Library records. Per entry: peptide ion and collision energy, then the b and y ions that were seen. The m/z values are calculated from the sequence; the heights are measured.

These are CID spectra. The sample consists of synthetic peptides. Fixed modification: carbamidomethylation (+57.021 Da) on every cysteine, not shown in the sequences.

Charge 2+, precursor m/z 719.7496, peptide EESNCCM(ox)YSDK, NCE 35
BEGIN PEAKS
259.09: 5 (b2+)
262.14: 16 (y2+)
346.12: 2 (b3+)
349.17: 46 (y3+)
460.17: 2 (b4+)
490.17: 10 (y7++)
512.24: 54 (y4+)
547.19: 32 (y8++)
590.71: 100 (y9++)
620.20: 5 (b5+)
655.23: 7 (y10++)
659.27: 29 (y5+)
780.23: 2 (b6+)
819.30: 77 (y6+)
927.26: 3 (b7+)
979.33: 61 (y7+)
1090.33: 8 (b8+)
1093.37: 13 (y8+)
1177.36: 2 (b9+)
1180.41: 30 (y9+)
1292.39: 7 (b10+)
END PEAKS

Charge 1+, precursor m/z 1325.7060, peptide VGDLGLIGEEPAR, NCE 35
BEGIN PEAKS
472.25: 3 (y4+)
658.32: 2 (y6+)
771.40: 1 (y7+)
884.48: 1 (y8+)
941.51: 3 (y9+)
1054.59: 100 (y10+)
1151.59: 1 (b12+)
1169.62: 9 (y11+)
END PEAKS

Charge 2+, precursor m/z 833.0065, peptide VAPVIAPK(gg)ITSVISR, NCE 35
BEGIN PEAKS
262.15: 2 (y2+)
268.17: 3 (b3+)
367.23: 10 (b4+)
375.24: 4 (y3+)
474.30: 3 (y4+)
480.32: 20 (b5+)
509.31: 2 (y8++)
551.36: 40 (b6+)
552.84: 9 (b10++)
557.83: 28 (y9++)
561.34: 7 (y5+)
593.35: 14 (y10++)
645.89: 9 (b12++)
648.41: 3 (b7+)
649.89: 21 (y11++)
662.38: 11 (y6+)
699.43: 1 (y12++)
702.43: 8 (b13++)
745.95: 1 (b14++)
747.95: 100 (y13++)
775.47: 14 (y7+)
783.47: 12 (y14++)
890.55: 2 (b8+)
1003.63: 4 (b9+)
1017.61: 14 (y8+)
1104.68: 2 (b10+)
1114.66: 98 (y9+)
1185.69: 70 (y10+)
1191.71: 2 (b11+)
1290.78: 3 (b12+)
1298.78: 12 (y11+)
1397.85: 2 (y12+)
1403.86: 3 (b13+)
1490.89: 1 (b14+)
1494.90: 1 (y13+)
END PEAKS

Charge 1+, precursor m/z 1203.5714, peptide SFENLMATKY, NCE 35
BEGIN PEAKS
364.15: 10 (b3+)
411.22: 8 (y3+)
478.19: 15 (b4+)
482.26: 43 (y4+)
591.28: 55 (b5+)
613.30: 46 (y5+)
722.32: 40 (b6+)
726.39: 20 (y6+)
793.35: 49 (b7+)
840.43: 51 (y7+)
894.40: 100 (b8+)
969.47: 27 (y8+)
1022.50: 88 (b9+)
1116.54: 6 (y9+)
END PEAKS